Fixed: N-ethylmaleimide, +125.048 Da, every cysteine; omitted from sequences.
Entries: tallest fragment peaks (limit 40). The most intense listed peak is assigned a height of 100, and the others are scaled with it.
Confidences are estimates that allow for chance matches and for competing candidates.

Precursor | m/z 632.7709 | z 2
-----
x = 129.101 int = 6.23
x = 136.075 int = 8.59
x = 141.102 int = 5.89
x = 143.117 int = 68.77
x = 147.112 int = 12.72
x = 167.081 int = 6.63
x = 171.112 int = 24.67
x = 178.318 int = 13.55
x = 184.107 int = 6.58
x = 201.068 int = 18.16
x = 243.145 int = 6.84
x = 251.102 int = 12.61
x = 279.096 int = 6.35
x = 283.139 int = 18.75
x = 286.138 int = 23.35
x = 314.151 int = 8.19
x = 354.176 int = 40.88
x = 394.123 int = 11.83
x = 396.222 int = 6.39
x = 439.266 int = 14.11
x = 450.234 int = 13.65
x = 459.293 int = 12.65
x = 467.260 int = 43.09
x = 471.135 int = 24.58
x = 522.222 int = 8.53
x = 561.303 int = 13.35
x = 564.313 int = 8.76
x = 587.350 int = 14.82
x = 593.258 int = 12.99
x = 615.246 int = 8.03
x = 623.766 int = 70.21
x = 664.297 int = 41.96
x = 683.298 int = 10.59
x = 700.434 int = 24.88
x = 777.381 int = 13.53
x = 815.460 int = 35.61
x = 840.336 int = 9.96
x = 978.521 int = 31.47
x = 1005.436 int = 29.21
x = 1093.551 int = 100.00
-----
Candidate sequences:
* QMCIAADMEK (99%)
Modified residues: only the fixed ones
Molecular formula: C51H85N13O18S3
Calculated monoisotopic mass: 1263.5298 Da
Mass error: -2.0 ppm
Matched intensity: 27%
Backbone bonds with an ion: 6 of 9
Stretches of unproven order: Q1-M2, D7-E9
Ion assignments: [(147.112, "y1"), (522.222, "y4"), (593.258, "y5"), (664.297, "y6"), (777.381, "y7"), (1005.436, "y8"), (129.101, "y1-H2O"), (471.135, "b3-NH3"), (840.336, "b7-H2O"), (623.766, "parent-H2O^2+")]

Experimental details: Species listed for the study: Yarrowia lipolytica and Rhodotorula toruloides. Cryomilled cells lysed in SDS, reduced, NEM-alkylated, methanol-chloroform precipitated, UPS2 spiked, LysC/trypsin digested, medium-pH reverse-phase fractionated into 24 fractions; label-free DDA on nLC-1200 with Orbitrap Fusion Lumos, 90-min gradient. Recorded for this sample: strain: IFO0880; material: cells; method: label-free data-dependent acquisition, Orbitrap Fusion Lumos. Proteins were subjected to digestion with trypsin. Fragmentation | HCD.